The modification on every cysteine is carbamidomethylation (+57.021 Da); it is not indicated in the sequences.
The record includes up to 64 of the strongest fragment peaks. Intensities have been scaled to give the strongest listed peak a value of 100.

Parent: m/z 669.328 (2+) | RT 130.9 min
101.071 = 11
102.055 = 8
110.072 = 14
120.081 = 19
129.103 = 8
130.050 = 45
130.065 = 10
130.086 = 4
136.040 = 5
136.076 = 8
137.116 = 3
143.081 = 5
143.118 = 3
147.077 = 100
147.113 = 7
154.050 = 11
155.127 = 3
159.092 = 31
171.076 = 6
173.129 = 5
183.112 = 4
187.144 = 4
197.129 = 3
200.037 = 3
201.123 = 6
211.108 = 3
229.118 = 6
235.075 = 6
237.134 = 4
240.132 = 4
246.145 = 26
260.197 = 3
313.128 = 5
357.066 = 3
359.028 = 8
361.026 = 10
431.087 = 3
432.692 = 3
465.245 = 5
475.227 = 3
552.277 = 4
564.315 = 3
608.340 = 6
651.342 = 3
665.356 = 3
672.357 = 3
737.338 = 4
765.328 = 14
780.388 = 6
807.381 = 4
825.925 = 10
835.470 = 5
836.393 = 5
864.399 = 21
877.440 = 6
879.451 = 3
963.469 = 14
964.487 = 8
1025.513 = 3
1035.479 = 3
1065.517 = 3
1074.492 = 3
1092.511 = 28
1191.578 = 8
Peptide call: (carb)-DSEQALYELVK (0.50)
Observed mass: 1336.641 Da
Explained peaks: 147.113: y1 | 129.103: y1-H2O | 130.086: y1-NH3 | 1074.492: b9-H2O | 101.071: immonium Q | 102.055: immonium E | 136.076: immonium Y

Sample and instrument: Sample: Homo sapiens. enzyme=trypsin. Ions fragmented via HCD.